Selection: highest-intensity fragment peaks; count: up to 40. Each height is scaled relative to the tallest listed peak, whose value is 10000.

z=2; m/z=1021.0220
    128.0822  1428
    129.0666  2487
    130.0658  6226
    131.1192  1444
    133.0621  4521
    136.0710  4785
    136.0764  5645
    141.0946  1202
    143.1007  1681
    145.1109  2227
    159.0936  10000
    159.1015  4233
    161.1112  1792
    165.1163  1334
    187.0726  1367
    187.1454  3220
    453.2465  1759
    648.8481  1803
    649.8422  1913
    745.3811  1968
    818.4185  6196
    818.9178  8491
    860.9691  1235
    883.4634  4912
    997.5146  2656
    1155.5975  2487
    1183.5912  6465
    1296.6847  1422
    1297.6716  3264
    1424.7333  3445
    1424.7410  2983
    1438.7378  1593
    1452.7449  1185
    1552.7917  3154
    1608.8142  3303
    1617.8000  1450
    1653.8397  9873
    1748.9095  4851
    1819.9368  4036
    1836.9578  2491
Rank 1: [iTRAQ8plex]-VCNYVNWIQQTIAAN
How sure: 99%
Chemical formula: C84[13C]7H141N24[15N]O26S; Matched intensity: 49%; Bonds covered: 8 of 14; Source protein: Trypsin (P00761); Position in protein: 217-231; Taxon: Sus scrofa; Neutral mass: 2040.029 Da; Order not shown by the fragments: V1-V5, I12-A14
Peak annotations: 133.0621 y1; 136.0764 immonium Y; 159.0936 immonium W; 187.0726 y2-NH3; 745.3811 y7; 883.4634 b5; 997.5146 b6; 1155.5975 a7; 1183.5912 b7; 1296.6847 b8; 1424.7333 b9; 1552.7917 b10; 1653.8397 b11; 1748.9095 b12-H2O; 1819.9368 b13-H2O

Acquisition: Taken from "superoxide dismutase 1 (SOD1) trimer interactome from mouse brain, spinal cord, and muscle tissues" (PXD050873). The sample under study is from Mus musculus. Conditions of this sample: genotype: wild type; material: skeletal muscle; extract: bead-bound proteins from SOD1 pull-down. The digestion used trypsin. The mass spectrometer used for acquisition was 5800 TOF/TOF.